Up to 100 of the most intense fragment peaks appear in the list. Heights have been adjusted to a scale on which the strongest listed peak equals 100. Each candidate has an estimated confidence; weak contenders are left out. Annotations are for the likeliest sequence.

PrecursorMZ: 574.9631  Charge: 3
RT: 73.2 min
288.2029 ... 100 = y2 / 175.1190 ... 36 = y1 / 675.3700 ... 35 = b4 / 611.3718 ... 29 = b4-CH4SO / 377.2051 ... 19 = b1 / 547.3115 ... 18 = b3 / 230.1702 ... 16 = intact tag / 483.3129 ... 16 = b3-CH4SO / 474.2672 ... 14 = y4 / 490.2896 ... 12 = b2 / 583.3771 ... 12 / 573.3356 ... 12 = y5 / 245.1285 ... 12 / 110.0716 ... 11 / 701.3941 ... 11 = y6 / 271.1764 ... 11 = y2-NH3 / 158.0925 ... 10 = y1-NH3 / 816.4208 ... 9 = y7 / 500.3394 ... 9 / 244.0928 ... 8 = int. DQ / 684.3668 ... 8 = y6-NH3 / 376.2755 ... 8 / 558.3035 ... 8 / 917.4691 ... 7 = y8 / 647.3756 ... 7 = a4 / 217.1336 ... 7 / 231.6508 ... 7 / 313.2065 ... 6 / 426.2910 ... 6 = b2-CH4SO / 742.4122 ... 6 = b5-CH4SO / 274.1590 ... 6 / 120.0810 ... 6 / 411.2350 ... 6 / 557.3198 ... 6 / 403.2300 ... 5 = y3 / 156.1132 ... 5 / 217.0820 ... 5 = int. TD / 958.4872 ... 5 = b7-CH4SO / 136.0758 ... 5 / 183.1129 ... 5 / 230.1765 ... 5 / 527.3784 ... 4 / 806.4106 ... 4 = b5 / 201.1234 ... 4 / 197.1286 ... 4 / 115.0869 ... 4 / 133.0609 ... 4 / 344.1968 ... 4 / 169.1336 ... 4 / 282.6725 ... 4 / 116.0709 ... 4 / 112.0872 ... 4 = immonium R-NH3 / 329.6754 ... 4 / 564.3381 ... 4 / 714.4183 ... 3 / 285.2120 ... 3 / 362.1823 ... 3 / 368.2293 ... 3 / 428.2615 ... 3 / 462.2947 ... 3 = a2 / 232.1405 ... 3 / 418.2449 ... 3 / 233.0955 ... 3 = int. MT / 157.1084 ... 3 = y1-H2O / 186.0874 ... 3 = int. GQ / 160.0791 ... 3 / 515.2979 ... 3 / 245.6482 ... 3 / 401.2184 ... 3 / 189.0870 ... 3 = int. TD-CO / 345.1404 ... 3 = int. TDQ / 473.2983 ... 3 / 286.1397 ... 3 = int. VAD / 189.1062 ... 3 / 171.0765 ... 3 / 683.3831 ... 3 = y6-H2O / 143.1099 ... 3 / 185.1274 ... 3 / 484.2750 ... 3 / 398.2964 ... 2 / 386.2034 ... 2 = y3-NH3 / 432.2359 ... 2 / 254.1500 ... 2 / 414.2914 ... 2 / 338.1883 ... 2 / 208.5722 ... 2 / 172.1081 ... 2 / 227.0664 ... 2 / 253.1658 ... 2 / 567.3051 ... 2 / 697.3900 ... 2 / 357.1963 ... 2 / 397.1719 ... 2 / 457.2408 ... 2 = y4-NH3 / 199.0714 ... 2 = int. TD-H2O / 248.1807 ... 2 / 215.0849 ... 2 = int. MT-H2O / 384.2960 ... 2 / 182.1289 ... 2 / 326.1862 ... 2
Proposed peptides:
1. [TMT6plex]-M[Oxidation]LGQMTDQVADLR [99%]
Calculated monoisotopic mass: 1721.8643 Da | Backbone bonds with an ion: 12 of 12 | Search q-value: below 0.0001 | Protein's organism: Homo sapiens

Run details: The sample was obtained from Homo sapiens. Conditions of this sample: run type: fraction series; material: cells; fraction: 4. The proteins underwent trypsin digestion. The instrument in this experiment was Q Exactive HF; ions were fragmented by HCD.